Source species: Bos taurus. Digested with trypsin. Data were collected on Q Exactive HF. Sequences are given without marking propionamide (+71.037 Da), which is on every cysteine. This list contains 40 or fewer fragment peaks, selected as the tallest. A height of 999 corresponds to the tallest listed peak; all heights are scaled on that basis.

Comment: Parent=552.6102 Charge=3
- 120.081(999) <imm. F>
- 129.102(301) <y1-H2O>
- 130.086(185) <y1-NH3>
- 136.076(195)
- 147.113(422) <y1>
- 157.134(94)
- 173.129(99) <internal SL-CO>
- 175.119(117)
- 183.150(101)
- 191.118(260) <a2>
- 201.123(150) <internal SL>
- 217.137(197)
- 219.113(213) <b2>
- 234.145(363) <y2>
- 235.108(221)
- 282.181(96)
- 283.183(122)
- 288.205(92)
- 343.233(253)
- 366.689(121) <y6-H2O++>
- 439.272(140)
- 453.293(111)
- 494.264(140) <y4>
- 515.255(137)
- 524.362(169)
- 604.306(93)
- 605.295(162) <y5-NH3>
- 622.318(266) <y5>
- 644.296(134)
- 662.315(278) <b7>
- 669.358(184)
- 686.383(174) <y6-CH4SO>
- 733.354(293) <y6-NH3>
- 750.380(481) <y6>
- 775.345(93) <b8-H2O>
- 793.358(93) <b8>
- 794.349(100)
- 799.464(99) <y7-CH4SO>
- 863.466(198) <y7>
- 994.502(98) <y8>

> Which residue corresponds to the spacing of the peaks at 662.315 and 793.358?
Difference 131.043, in line with methionine (M) (residue mass 131.040).

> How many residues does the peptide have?
Residue count: 15.

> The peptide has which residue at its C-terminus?
K = lysine.

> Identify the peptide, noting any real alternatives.
FAGGSLEMLQQM[Oxidation]ISK (confidence 99%)

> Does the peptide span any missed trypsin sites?
No missed sites.

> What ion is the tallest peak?
The peak at m/z 120.081 is assigned to imm. F, which represents the immonium ion of phenylalanine.

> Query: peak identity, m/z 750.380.
It is y6 at m/z 750.380: the last 6 residues (QQMISK), charge 1+.